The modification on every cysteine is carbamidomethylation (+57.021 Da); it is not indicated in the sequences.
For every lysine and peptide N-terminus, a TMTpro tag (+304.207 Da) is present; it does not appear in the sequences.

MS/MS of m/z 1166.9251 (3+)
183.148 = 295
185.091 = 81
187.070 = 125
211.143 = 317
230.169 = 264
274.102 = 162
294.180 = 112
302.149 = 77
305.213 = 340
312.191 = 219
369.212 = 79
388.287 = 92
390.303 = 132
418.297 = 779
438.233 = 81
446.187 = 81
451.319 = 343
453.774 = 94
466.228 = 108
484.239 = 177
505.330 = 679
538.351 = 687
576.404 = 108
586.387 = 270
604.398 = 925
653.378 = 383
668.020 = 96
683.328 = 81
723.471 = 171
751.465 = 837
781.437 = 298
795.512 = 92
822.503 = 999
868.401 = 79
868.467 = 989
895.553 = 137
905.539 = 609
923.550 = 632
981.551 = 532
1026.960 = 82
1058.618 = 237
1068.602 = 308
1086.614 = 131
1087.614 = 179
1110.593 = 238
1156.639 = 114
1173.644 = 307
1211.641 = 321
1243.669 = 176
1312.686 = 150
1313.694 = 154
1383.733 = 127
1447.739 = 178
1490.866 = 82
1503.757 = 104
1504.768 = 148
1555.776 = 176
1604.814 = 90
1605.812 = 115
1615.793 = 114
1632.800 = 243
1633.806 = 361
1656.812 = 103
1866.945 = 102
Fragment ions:
mz,ion
451.32,y1+
538.35,y2+
653.38,y3+
781.44,y4+
868.47,y5+
981.55,y6+
1110.59,y7+
1211.64,y8+
1312.69,y9+
1383.73,y10+
1555.78,y12+
1656.81,y13+
1866.95,y15+
418.30,b1+
505.33,b2+
604.40,b3+
751.47,b4+
822.50,b5+
923.55,b6+
1086.61,b7+
1173.64,b8+
1503.76,b12+
1632.80,b13+
586.39,b3-H2O+
905.54,b6-H2O+
1068.60,b7-H2O+
390.30,a1+
576.40,a3+
723.47,a4+
895.55,a6+
1058.62,a7+
1604.81,a13+
183.15,PL-CO internal
187.07,GE internal
211.14,PL internal
274.10,SGE internal
294.18,PLT-H2O internal
312.19,PLT internal
369.21,PLTG internal
484.24,PLTGD internal
305.21,tag ion
1313.69,y9+ isotope
1504.77,b12+ isotope
1605.81,a13+ isotope
1633.81,b13+ isotope
Possible identities:
1. ISVFATYSSGEGEPLTGDATTELSQDSK | very high, 99%
PTMs: only the fixed ones; Mass error: -0.3 ppm; Cleavages seen: 22 of 27; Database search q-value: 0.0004; From protein: Collagen alpha-1(XII) chain (COL12A1, Q99715); Location: 973-1000; Organism: Homo sapiens

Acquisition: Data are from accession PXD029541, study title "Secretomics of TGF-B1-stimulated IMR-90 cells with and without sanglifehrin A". Species sampled: Homo sapiens. Protease used: trypsin.